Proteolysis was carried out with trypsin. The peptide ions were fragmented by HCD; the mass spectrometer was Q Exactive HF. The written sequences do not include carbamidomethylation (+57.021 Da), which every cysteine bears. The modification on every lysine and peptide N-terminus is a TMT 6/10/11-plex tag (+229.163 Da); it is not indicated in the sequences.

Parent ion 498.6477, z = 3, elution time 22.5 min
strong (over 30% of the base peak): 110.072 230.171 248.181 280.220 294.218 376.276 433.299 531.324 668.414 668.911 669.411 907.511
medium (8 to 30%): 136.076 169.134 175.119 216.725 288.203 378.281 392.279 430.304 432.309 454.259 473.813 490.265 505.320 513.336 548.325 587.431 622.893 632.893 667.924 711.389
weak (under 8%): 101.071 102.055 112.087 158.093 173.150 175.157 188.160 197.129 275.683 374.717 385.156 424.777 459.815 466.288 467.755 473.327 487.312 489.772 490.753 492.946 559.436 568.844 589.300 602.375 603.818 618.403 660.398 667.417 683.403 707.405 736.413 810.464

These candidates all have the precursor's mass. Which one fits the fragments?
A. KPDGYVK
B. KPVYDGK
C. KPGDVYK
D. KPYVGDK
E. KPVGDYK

Option: B; peptide: KPVYDGK. Matched b and y ion counts: 6 for A, 12 for B, 6 for C, 8 for D and 8 for E.

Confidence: near certain, 99%
Interpreted peaks: 376.276 y1+; 433.299 y2+; 548.325 y3+; 711.389 y4+; 810.464 y5+; 907.511 y6+; 454.259 y6++; 587.431 b1+; 294.218 b1++; 392.279 b3++; 473.813 b4++; 531.324 b5++; 559.436 a1+; 136.076 imm Y; 230.171 tag ion